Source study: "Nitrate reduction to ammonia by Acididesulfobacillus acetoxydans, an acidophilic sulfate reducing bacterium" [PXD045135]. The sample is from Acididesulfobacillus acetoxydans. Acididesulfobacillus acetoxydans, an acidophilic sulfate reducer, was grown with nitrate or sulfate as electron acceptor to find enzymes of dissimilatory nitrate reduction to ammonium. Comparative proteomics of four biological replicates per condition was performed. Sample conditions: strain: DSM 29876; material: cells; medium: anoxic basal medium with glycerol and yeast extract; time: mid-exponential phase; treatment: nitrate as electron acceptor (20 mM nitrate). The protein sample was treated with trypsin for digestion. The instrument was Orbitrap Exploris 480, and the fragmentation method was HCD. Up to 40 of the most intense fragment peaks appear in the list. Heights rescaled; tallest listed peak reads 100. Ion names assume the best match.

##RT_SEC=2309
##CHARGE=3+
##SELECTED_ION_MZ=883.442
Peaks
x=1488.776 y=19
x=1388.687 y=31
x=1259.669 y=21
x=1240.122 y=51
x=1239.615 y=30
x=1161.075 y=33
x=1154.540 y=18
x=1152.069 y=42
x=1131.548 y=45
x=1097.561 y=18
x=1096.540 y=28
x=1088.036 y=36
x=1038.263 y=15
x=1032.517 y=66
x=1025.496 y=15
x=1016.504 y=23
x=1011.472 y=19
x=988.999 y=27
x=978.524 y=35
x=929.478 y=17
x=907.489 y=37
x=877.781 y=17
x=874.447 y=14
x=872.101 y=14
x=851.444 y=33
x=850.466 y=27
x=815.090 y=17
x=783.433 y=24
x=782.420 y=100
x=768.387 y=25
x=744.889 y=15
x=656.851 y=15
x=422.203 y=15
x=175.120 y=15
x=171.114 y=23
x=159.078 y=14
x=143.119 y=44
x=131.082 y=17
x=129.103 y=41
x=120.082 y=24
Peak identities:
- y1, 175.120
- y6, 782.420
- y7, 929.478
- y8, 1016.504
- y9, 1131.548
- y11, 1388.687
- y16^2+, 988.999
- y17^2+, 1032.517
- y18^2+, 1096.540
- y21^2+, 1239.615
- b2, 171.114
- y18-17^2+, 1088.036
- y19-17^2+, 1152.069
- a2, 143.119
- int GT-28, 131.082
- int GT, 159.078
- imm. F, 120.082
- y21^2+ isotope, 1240.122
Matches: {"GLGTQQSFENVVEKDSFPYSFLR": "very likely"}
Modifications: none | Calculated mass: 2647.2918 Da | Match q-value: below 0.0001